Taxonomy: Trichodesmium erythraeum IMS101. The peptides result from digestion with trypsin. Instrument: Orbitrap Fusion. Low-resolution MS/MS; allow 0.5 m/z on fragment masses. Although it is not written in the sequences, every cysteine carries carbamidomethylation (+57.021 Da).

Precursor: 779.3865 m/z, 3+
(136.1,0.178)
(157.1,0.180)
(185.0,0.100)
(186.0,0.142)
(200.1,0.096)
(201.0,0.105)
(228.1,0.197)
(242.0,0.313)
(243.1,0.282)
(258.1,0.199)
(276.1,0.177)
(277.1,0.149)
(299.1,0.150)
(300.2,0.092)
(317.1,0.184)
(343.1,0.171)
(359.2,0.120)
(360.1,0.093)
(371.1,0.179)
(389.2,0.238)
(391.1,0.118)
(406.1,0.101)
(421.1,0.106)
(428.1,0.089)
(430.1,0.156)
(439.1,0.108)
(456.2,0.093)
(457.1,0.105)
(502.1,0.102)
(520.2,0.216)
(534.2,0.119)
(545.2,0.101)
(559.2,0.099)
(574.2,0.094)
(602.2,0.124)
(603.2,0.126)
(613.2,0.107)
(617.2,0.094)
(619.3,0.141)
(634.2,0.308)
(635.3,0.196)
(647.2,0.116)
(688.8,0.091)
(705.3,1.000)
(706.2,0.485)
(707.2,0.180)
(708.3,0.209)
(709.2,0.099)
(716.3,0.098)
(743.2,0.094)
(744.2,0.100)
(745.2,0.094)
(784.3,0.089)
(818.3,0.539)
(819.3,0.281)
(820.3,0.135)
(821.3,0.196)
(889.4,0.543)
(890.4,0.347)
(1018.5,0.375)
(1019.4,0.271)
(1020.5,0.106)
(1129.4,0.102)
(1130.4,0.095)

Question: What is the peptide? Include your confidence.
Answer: GALEYLNLDNSQEAIANMLEK, firm

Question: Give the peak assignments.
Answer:
276.1,y2 +EK
389.2,y3 +L
520.2,y4 +M
634.2,y5 +N
705.3,y6 +A
818.3,y7 +I
889.4,y8 +A
1018.5,y9 +E
242.0,b3 +GAL
371.1,b4 +E
534.2,b5 +Y
647.2,b6 +L
258.1,y2-H2O
502.1,y4-H2O
744.2,b7-NH3
343.1,a4
619.3,a6
617.2,y11 2+ or y5-NH3
136.1,Imm-Y
706.2,y6 isotope
819.3,y7 isotope
890.4,y8 isotope
1019.4,y9 isotope

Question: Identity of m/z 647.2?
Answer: The ion at m/z 647.2 is b6, corresponding to the first 6 residues (GALEYL), charge 1+.

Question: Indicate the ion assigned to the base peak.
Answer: m/z 705.3 is identified as y6, representing the last 6 residues (ANMLEK), charge 1+.